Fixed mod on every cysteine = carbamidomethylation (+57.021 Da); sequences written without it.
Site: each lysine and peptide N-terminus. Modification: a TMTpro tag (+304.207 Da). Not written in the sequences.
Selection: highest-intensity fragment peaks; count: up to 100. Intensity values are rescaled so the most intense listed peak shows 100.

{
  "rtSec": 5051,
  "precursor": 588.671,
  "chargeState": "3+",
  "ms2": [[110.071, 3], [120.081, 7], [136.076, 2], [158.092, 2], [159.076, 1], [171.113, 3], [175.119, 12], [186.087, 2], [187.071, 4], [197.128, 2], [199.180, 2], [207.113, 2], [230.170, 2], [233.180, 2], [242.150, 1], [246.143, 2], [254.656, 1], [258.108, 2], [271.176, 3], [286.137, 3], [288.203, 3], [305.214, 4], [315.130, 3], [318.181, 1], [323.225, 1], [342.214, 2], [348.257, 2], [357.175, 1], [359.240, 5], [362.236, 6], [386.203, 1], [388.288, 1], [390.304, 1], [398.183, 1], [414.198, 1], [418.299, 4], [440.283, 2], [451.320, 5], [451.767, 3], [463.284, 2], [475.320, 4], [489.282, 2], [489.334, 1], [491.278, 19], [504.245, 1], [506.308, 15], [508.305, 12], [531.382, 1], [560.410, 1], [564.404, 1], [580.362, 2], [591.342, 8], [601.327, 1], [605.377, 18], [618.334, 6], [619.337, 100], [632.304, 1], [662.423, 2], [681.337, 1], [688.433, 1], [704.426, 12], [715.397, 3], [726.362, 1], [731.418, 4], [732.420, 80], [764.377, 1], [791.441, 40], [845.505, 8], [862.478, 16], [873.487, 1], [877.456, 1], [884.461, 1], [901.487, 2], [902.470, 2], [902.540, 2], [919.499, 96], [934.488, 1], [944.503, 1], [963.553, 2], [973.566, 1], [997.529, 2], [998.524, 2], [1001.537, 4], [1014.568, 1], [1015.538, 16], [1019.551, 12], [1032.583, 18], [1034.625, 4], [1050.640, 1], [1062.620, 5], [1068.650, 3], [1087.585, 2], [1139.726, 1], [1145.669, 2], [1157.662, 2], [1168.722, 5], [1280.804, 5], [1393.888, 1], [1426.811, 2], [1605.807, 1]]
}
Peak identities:
m/z 619.337: b3
m/z 919.499: y9
m/z 732.420: b4
m/z 791.441: y7
m/z 491.278: b2
m/z 1032.583: y10
m/z 605.377: y5
m/z 862.478: y8
m/z 506.308: y4
m/z 704.426: a4
m/z 175.119: y1
m/z 845.505: b5
m/z 591.342: a3
m/z 120.081: imm F
m/z 362.236: b1
m/z 359.240: y3
m/z 187.071: internal GE
m/z 305.214: tag ion
m/z 286.137: internal GEV
m/z 171.113: internal LG
m/z 715.397: b4-NH3
m/z 271.176: y2-NH3
m/z 315.130: internal GAGE
m/z 288.203: y2
m/z 489.282: y4-NH3
m/z 901.487: y9-H2O
m/z 902.470: y9-NH3
m/z 258.108: internal EQ
m/z 342.214: y3-NH3
m/z 463.284: a2
m/z 1145.669: y11
m/z 186.087: internal GAG
m/z 158.092: y1-NH3
m/z 601.327: b3-H2O
m/z 357.175: internal AGEV
m/z 973.566: b7
m/z 318.181: internal VFA
m/z 159.076: internal GE-CO
m/z 242.150: internal QL
m/z 1014.568: y10-H2O
Proposed peptide: GEQLLGAGEVFAIR (prob. 99%)
Modified residues: only the fixed ones
Monoisotopic mass: 1762.9902 Da
Matched intensity: 76%
Backbone bonds with an ion: 12 of 13
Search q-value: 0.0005
Organism: Rattus norvegicus
Observed mass: 1762.991 Da
Order not shown by the fragments: G8-E9

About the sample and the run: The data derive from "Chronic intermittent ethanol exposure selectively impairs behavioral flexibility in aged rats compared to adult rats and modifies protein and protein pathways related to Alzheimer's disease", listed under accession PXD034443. Biological source: Rattus norvegicus. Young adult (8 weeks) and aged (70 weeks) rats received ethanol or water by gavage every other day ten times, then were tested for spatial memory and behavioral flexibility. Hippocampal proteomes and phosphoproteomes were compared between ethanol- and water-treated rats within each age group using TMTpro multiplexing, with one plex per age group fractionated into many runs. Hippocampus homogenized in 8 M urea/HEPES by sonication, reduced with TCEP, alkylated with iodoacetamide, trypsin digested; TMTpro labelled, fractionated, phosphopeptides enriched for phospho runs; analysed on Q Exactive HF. The sample: material: hippocampus; time: aged (70 weeks old at start); tmt mix: ethanol gavage and water gavage rats; fraction: 3. Digestion was done with trypsin. Measurements were performed with Q Exactive HF as the instrument.